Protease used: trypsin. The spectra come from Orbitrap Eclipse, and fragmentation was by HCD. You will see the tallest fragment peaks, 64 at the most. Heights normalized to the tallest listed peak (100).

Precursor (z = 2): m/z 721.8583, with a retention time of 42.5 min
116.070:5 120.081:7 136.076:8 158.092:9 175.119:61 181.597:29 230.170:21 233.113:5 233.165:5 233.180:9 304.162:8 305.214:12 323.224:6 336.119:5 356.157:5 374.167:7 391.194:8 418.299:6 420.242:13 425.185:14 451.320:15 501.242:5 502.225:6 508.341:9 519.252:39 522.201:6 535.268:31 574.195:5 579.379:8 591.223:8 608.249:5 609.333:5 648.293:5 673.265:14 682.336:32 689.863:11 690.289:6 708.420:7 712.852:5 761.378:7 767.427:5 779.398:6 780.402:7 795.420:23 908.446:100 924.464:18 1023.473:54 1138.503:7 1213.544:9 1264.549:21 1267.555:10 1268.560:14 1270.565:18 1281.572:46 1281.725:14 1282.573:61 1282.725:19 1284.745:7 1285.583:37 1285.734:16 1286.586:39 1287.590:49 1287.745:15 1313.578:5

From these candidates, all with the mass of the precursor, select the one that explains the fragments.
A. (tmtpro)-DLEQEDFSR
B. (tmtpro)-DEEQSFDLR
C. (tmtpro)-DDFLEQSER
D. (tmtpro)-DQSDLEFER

Answer: C
The counts of b and y ions that match are 3 for A, 3 for B, 13 for C and 4 for D.

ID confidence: 99%
What each peak is:
120.081 imm. F
158.092 y1-NH3
175.119 y1
304.162 y2
305.214 tag ion
374.167 y3-NH3
391.194 y3
420.242 b1
501.242 y4-H2O
502.225 y4-NH3
519.252 y4
535.268 b2
648.293 y5
682.336 b3
712.852 precursor-H2O 2+
761.378 y6
767.427 a4
795.420 b4
908.446 y7
924.464 b5
1023.473 y8